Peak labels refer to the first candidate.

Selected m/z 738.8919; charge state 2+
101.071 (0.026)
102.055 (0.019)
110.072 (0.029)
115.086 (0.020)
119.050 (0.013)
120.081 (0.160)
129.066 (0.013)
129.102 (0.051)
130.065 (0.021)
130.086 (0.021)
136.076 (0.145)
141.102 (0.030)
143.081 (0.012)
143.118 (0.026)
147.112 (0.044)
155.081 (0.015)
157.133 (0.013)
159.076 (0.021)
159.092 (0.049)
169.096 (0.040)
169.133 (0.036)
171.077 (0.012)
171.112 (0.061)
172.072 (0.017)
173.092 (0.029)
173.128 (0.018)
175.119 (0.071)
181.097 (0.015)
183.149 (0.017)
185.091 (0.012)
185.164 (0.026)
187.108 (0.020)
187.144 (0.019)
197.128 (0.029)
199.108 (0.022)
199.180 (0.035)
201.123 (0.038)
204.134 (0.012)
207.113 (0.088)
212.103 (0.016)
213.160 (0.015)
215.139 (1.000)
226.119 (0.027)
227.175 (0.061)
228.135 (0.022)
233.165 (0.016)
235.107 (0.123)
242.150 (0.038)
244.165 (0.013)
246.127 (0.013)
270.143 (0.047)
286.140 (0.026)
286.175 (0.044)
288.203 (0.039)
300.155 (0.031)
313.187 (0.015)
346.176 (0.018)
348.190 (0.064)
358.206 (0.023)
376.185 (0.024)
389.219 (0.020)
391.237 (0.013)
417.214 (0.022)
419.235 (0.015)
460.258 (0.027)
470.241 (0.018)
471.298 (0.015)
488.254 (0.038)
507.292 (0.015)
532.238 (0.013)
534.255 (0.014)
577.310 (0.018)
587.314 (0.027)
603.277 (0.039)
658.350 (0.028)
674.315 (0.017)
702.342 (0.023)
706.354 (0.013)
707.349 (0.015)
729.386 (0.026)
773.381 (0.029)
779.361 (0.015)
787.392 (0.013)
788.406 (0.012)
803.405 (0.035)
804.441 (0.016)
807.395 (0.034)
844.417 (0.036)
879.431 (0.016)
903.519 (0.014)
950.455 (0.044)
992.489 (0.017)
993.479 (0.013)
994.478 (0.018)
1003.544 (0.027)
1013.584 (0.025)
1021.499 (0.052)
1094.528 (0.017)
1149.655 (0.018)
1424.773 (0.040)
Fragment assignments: 215.139 is y2 +PV; 286.175 is y3 +A; 235.107 is b2 +AY; 348.190 is b3 +L; 534.255 is b5 +AD; 950.455 is b9; 1021.499 is b10 +A; 197.128 is y2-18; 207.113 is a2; 115.086 is int. AA-28; 141.102 is int. AP-28; 143.081 is int. AA; 143.118 is int. AV-28; 155.081 is int. TA-18; 169.096 is int. AP; 171.112 is int. AV; 173.092 is int. TA; 181.097 is int. PT-18; 199.108 is int. PT; 242.150 is int. AVA; 270.143 is int. PTA; 300.155 is int. LAD; 313.187 is int. AVAA; 389.219 is int. AFAV; 417.214 is int. PTAF; 587.314 is int. PTAFAV; 120.081 is immonium F; 136.076 is immonium Y
Ranked matches:
1) AYLADPTAFAVAAPV (0.99)
Mods: none
Precursor error: +2.2 ppm
Matched intensity: 57%
Cleavages seen: 7 of 14
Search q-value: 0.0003
Source protein: Large ribosomal subunit protein uL10 (rplp0, Q9PV90)
Residues: 270-284
Neutral mass: 1475.769 Da
Peptide ends: one end was not made by the enzyme
Order not fixed by the main ion series: A1-Y2, A4-D5, P6-F9, V11-A12, P14-V15

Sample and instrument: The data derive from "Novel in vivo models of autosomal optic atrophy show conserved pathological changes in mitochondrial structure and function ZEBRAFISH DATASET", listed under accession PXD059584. This sample is of Danio rerio origin. Experimental condition: material: larval heads. Digestion enzyme: trypsin. Tandem mass spectra were obtained on Q Exactive. Where isotope peaks gave a fragment's charge, it was converted to its singly charged m/z.